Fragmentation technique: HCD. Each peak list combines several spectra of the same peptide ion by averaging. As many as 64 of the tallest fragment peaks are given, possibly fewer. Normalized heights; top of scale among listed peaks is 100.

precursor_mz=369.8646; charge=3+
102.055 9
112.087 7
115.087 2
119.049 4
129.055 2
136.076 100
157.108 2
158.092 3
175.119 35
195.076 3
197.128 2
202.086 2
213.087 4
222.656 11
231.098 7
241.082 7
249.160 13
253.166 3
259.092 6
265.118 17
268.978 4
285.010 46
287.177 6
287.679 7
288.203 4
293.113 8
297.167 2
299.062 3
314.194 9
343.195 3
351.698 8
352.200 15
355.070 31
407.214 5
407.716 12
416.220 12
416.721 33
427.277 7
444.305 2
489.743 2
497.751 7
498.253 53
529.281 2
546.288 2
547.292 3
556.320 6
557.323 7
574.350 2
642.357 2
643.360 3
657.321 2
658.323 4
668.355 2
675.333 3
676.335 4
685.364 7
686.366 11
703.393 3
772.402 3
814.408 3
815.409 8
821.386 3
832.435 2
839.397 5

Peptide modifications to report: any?
None.

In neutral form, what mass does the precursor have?
By the relation M = (m/z − 1.00728) × 3, M is 1106.572 Da.

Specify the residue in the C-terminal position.
Residue: arginine (R).

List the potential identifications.
EYEIERLR (secure, 98%)

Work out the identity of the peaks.
102.06 is a1, 112.09 is Imm-R-17, 136.08 is Imm-Y, 157.11 is y1-18, 158.09 is y1-17, 175.12 is y1, 222.66 is y3^2, 265.12 is a2, 287.18 is y4^2, 288.20 is y2, 293.11 is b2, 427.28 is y3-17, 444.31 is y3, 556.32 is y4-17